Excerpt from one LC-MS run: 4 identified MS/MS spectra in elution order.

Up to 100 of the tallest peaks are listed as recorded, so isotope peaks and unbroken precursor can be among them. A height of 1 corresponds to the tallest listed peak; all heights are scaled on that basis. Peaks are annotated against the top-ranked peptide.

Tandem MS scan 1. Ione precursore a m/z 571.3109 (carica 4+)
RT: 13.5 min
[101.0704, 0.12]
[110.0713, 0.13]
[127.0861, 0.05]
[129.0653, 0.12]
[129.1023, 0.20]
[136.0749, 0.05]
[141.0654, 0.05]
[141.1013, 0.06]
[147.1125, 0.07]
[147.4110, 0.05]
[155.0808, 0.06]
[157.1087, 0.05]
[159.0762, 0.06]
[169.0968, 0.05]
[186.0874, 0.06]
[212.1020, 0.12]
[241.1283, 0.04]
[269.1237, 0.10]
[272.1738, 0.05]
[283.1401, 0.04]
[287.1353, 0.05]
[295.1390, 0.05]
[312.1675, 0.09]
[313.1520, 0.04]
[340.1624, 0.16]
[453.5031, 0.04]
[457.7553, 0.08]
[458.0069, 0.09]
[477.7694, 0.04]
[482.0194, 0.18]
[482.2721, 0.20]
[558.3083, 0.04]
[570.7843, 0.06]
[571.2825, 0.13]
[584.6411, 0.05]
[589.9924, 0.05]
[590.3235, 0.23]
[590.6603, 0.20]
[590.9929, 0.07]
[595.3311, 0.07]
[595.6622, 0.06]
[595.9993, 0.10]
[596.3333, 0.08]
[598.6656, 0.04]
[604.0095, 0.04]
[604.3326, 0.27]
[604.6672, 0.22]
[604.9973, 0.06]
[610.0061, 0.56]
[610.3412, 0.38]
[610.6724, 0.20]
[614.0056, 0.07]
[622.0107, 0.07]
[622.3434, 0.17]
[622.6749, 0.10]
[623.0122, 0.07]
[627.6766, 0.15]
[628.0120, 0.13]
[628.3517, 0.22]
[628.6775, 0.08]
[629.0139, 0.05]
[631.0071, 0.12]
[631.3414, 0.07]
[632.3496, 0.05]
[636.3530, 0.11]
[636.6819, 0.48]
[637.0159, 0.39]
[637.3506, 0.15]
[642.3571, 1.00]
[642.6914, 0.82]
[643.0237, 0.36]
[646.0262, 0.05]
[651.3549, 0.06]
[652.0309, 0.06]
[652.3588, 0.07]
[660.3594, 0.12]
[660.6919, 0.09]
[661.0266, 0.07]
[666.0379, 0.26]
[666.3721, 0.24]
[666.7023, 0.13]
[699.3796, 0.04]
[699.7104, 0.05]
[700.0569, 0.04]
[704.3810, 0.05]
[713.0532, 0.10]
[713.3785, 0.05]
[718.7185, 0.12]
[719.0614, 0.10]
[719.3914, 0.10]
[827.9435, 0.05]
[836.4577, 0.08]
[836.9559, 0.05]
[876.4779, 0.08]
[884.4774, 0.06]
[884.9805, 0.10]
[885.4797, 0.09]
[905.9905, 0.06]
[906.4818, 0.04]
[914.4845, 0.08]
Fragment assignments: 101.0704 (a2), 129.0653 (b2), 157.1087 (y1-H2O), 186.0874 (b3), 269.1237 (b4-H2O), 272.1738 (y2), 287.1353 (b4), 340.1624 (b5-H2O), 482.2721 (y12³⁺), 610.0061 (y16³⁺), 610.3412 (y16³⁺+i), 610.6724 (y16³⁺+2i), 642.3571 (y17³⁺), 642.6914 (y17³⁺+i), 643.0237 (y17³⁺+2i), 666.0379 (y18³⁺), 666.3721 (y18³⁺+i), 666.7023 (y18³⁺+2i), 718.7185 (y20³⁺), 905.9905 (y16-NH3²⁺)
Peptide: GAGTAPPGTQPRQRPSPRPTPR, probability 0.90
Bond coverage: 7 of 21
Observed mass: 2281.214 Da

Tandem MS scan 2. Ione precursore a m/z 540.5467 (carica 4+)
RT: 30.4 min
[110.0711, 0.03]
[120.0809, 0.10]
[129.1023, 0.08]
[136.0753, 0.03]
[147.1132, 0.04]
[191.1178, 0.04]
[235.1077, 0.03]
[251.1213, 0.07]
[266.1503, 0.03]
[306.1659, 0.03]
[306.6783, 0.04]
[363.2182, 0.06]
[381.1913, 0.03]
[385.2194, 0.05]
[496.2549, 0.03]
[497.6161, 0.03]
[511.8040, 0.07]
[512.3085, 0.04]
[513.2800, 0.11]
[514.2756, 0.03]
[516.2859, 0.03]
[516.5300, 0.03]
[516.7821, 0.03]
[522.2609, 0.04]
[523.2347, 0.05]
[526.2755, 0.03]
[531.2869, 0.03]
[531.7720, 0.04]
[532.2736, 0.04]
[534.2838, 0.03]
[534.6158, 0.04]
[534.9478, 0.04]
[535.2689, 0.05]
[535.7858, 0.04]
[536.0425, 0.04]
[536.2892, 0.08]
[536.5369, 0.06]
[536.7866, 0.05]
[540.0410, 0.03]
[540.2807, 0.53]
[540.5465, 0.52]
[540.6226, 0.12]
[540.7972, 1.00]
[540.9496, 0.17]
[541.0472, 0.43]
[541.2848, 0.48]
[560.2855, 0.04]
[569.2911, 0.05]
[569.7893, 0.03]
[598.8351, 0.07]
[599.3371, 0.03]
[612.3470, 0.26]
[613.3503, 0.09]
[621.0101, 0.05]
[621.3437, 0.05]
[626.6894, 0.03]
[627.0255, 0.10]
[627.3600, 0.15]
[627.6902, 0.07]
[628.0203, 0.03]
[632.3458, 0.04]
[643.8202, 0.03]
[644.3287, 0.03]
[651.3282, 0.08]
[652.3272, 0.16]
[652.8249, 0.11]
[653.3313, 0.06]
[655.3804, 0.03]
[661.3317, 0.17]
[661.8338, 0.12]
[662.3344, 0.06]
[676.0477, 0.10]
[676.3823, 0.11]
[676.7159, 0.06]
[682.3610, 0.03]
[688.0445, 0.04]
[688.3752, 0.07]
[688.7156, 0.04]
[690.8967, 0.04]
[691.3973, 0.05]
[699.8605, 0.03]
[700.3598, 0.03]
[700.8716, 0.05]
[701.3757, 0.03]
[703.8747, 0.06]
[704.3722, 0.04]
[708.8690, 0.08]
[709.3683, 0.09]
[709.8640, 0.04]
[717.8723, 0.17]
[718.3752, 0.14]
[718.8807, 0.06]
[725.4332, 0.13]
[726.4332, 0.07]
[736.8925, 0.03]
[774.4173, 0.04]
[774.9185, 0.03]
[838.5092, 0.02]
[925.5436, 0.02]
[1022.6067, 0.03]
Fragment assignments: 110.0711 (imm. H), 129.1023 (y1-H2O), 147.1132 (y1), 266.1503 (b3), 306.6783 (y5²⁺), 363.2182 (y6²⁺), 381.1913 (b7-H2O²⁺), 385.2194 (y3), 496.2549 (y4-NH3), 511.8040 (y9²⁺), 512.3085 (y9²⁺+i), 513.2800 (y4), 516.2859 (y19⁴⁺), 523.2347 (b5), 536.0425 (parent-H2O⁴⁺), 536.2892 (parent-NH3⁴⁺), 536.5369 (parent-NH3⁴⁺+i), 536.7866 (parent-NH3⁴⁺+2i), 540.5465 (parent⁴⁺), 540.7972 (parent⁴⁺+i), 541.0472 (parent⁴⁺+2i), 560.2855 (b11-H2O²⁺), 569.2911 (b11²⁺), 569.7893 (b11²⁺+i), 598.8351 (y11²⁺), 599.3371 (y11²⁺+i), 612.3470 (y5), 613.3503 (y5+i), 651.3282 (b6), 652.3272 (b13-H2O²⁺), 652.8249 (b13-H2O²⁺+i), 653.3313 (b13-H2O²⁺+2i), 655.3804 (y12²⁺), 661.3317 (b13²⁺), 661.8338 (b13²⁺+i), 662.3344 (b13²⁺+2i), 688.0445 (y19³⁺), 688.3752 (y19³⁺+i), 688.7156 (y19³⁺+2i), 690.8967 (y13²⁺), 691.3973 (y13²⁺+i), 708.8690 (b14-H2O²⁺), 709.3683 (b14-NH3²⁺), 709.8640 (b14-NH3²⁺+i), 717.8723 (b14²⁺), 718.3752 (b14²⁺+i), 718.8807 (b14²⁺+2i), 725.4332 (y6), 726.4332 (y6+i), 774.4173 (b15²⁺), 774.9185 (b15²⁺+i), 838.5092 (y7), 925.5436 (y8), 1022.6067 (y9)
Peptide: PPAPC(+57.02)KQALSSPSLIVQTHK, probability 0.99
Bond coverage: 15 of 19
Observed mass: 2158.158 Da

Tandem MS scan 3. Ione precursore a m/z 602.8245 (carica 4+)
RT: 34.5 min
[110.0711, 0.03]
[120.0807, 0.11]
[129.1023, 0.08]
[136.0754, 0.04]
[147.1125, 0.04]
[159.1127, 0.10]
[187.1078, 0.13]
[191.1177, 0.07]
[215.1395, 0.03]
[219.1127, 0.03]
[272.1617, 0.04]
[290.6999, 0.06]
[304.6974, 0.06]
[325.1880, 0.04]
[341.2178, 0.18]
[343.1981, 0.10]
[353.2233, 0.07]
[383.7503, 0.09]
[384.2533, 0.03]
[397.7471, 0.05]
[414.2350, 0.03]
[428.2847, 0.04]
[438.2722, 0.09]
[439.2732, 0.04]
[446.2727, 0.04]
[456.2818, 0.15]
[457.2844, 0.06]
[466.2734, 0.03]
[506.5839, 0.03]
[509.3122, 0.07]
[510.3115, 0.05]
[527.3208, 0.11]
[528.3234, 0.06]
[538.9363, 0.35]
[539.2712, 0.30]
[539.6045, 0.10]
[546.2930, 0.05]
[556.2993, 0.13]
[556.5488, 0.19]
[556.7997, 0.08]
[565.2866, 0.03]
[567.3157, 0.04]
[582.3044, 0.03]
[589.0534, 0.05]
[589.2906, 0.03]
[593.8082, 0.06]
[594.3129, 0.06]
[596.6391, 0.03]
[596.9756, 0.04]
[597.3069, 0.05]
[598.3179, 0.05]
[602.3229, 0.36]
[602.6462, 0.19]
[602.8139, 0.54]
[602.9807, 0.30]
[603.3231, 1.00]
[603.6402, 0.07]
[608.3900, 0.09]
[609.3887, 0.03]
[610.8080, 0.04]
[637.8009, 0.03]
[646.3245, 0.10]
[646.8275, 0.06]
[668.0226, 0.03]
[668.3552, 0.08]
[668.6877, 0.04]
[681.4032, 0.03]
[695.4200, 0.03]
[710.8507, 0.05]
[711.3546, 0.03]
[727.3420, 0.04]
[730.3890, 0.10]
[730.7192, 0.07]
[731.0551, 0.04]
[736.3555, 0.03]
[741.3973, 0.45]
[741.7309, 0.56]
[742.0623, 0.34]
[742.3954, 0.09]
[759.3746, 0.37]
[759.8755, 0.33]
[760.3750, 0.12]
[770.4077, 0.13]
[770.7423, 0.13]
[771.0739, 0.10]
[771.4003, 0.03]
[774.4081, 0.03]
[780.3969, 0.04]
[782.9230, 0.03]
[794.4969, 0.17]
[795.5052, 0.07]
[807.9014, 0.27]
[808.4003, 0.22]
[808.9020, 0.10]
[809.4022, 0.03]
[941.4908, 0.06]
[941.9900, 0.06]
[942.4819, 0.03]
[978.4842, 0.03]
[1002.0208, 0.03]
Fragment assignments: 110.0711 (imm. H), 129.1023 (y1-H2O), 147.1125 (y1), 159.1127 (a2), 187.1078 (b2), 341.2178 (y3), 397.7471 (b7²⁺), 446.2727 (b8²⁺), 506.5839 (y14³⁺), 538.9363 (y15³⁺), 539.2712 (y15³⁺+i), 539.6045 (y15³⁺+2i), 556.2993 (y20⁴⁺), 556.5488 (y20⁴⁺+i), 556.7997 (y20⁴⁺+2i), 567.3157 (y5), 598.3179 (parent-H2O⁴⁺), 608.3900 (internal PLRQL), 609.3887 (internal PLRQL+i), 610.8080 (y11²⁺), 646.3245 (y12²⁺), 646.8275 (y12²⁺+i), 681.4032 (b6), 710.8507 (y13²⁺), 711.3546 (y13²⁺+i), 727.3420 (y6), 741.3973 (y20³⁺), 741.7309 (y20³⁺+i), 742.0623 (y20³⁺+2i), 742.3954 (y20³⁺+3i), 759.3746 (y14²⁺), 759.8755 (y14²⁺+i), 760.3750 (y14²⁺+2i), 770.4077 (y21³⁺), 770.7423 (y21³⁺+i), 771.0739 (y21³⁺+2i), 807.9014 (y15²⁺), 808.4003 (y15²⁺+i), 808.9020 (y15²⁺+2i), 809.4022 (y15²⁺+3i)
Peptide: VSPLRQLPPEAGVSHLC(+57.02)PEPPK, probability 0.99
Bond coverage: 12 of 21
Observed mass: 2407.269 Da

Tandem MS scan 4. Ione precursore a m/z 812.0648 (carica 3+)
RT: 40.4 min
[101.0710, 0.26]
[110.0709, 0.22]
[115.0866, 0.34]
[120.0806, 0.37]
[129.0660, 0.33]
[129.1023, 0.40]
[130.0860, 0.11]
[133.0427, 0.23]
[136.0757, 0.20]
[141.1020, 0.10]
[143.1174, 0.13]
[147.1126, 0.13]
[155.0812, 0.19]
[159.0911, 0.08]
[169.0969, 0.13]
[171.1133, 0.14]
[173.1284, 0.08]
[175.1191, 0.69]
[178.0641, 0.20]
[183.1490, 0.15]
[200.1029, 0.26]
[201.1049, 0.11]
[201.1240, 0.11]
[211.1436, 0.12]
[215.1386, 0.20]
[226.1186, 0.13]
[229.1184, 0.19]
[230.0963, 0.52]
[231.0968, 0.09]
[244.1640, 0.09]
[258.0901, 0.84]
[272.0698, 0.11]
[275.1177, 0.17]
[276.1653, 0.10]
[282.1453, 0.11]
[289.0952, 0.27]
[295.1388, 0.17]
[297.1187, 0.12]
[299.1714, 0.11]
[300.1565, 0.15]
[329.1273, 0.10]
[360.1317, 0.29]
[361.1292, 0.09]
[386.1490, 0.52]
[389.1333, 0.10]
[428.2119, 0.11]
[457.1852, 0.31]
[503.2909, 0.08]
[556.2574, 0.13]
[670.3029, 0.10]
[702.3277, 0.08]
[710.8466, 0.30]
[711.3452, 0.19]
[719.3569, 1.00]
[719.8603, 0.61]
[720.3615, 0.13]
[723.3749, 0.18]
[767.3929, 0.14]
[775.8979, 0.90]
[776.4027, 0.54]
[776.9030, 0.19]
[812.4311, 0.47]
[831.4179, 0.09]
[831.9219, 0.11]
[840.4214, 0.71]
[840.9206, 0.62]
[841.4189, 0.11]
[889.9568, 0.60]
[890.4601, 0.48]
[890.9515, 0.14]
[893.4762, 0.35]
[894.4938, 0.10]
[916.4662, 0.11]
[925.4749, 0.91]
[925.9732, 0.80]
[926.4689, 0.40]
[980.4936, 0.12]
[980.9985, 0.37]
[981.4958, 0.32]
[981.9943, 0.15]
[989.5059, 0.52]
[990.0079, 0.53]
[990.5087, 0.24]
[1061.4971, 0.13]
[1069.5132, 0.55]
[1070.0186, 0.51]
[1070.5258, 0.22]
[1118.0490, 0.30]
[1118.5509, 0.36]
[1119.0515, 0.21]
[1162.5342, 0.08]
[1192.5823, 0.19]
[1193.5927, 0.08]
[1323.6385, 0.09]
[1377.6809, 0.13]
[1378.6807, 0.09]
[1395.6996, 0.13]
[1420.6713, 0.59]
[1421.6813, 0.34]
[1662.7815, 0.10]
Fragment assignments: 101.0710 (a2), 129.0660 (b2), 133.0427 (imm. C(cam)), 136.0757 (imm. Y), 141.1020 (internal AP-CO), 143.1174 (internal AV-CO), 169.0969 (internal AP), 171.1133 (internal AV), 175.1191 (y1), 183.1490 (internal IP-CO), 200.1029 (b3), 201.1240 (internal VE-CO), 211.1436 (internal IP), 215.1386 (internal LT), 229.1184 (internal VE), 230.0963 (internal PC(+57.02)-CO), 258.0901 (internal PC(+57.02)), 276.1653 (y2), 282.1453 (internal AVE-H2O), 289.0952 (internal C(+57.02)Q), 299.1714 (internal QAV), 300.1565 (internal AVE), 329.1273 (internal APC(+57.02)), 360.1317 (internal C(+57.02)QA), 386.1490 (internal PC(+57.02)Q), 389.1333 (internal PMC(+57.02)), 428.2119 (internal QAVE), 457.1852 (b5), 503.2909 (y4), 556.2574 (internal PC(+57.02)QAV), 710.8466 (y12-NH3²⁺), 711.3452 (y12-NH3²⁺+i), 719.3569 (y12²⁺), 719.8603 (y12²⁺+i), 720.3615 (y12²⁺+2i), 723.3749 (y6), 767.3929 (y13-NH3²⁺), 775.8979 (y13²⁺), 776.4027 (y13²⁺+i), 776.9030 (y13²⁺+2i), 831.4179 (y14-H2O²⁺), 831.9219 (y14-H2O²⁺+i), 840.4214 (y14²⁺), 840.9206 (y14²⁺+i), 841.4189 (y14²⁺+2i), 889.9568 (y15²⁺), 890.4601 (y15²⁺+i), 893.4762 (y8), 916.4662 (y16-H2O²⁺), 925.4749 (y16²⁺), 925.9732 (y16²⁺+i), 926.4689 (y16²⁺+2i), 980.4936 (y17-H2O²⁺), 980.9985 (y17-NH3²⁺), 981.4958 (y17-NH3²⁺+i), 981.9943 (y17-NH3²⁺+2i), 989.5059 (y17²⁺), 990.0079 (y17²⁺+i), 990.5087 (y17²⁺+2i), 1069.5132 (y18²⁺), 1070.0186 (y18²⁺+i), 1070.5258 (y18²⁺+2i), 1118.0490 (y19²⁺), 1118.5509 (y19²⁺+i), 1119.0515 (y19²⁺+2i), 1192.5823 (y10-NH3), 1193.5927 (y10-NH3+i), 1323.6385 (y11-NH3), 1420.6713 (y12-NH3), 1421.6813 (y12-NH3+i)
Peptide: GAAPC(+57.02)QAVEIPMC(+57.02)RGIGYNLTR, probability 0.99
Bond coverage: 14 of 21
Observed mass: 2433.173 Da

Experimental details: The sample: run type: standard. Fragmentation mode: HCD. The peptides are synthetic standards.